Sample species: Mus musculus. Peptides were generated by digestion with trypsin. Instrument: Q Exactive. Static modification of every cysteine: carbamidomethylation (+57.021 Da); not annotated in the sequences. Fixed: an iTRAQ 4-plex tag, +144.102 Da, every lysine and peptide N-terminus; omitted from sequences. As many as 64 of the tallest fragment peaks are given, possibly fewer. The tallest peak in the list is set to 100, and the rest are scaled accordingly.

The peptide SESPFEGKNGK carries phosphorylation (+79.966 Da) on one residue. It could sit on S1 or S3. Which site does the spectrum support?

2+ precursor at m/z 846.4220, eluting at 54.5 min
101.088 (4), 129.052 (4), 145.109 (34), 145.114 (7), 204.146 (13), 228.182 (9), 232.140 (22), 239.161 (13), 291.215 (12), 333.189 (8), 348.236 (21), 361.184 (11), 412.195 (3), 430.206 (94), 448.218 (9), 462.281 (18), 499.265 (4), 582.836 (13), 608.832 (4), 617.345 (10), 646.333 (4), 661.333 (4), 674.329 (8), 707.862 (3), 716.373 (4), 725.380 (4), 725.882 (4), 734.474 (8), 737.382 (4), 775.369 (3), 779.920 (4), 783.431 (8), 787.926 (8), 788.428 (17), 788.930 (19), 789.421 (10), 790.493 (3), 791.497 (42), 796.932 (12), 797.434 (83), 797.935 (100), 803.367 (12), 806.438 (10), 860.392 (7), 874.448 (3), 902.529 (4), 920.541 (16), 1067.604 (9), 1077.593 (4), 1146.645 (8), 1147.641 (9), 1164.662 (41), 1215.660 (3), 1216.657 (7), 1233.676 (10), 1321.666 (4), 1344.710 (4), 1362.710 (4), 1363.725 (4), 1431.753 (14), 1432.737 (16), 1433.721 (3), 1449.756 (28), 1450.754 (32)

Take b1 at 232.140 and b2 at 361.184: this evidence fits S3 and not S1. The modification is on S3: SES[Phospho]PFEGKNGK.

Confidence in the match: 99%
Assigned peaks:
  145.11 intact tag
  204.15 a1
  232.14 b1
  291.22 y1
  333.19 a2
  348.24 y2
  361.18 b2
  430.21 b3-H3PO4
  462.28 y3
  582.84 y8^2
  617.35 y9-H3PO4^2
  674.33 b5-H3PO4
  734.47 y4
  791.50 y5
  797.43 precursor-H3PO4^2
  797.94 precursor-H3PO4^2 M+1
  803.37 b6-H3PO4
  860.39 b7-H3PO4
  902.53 y6-H2O
  920.54 y6
  1067.60 y7
  1146.65 y8-H2O
  1147.64 y8-NH3
  1164.66 y8
  1233.68 y9-H3PO4
  1362.71 y10-H3PO4
  1363.73 y10-H3PO4 M+1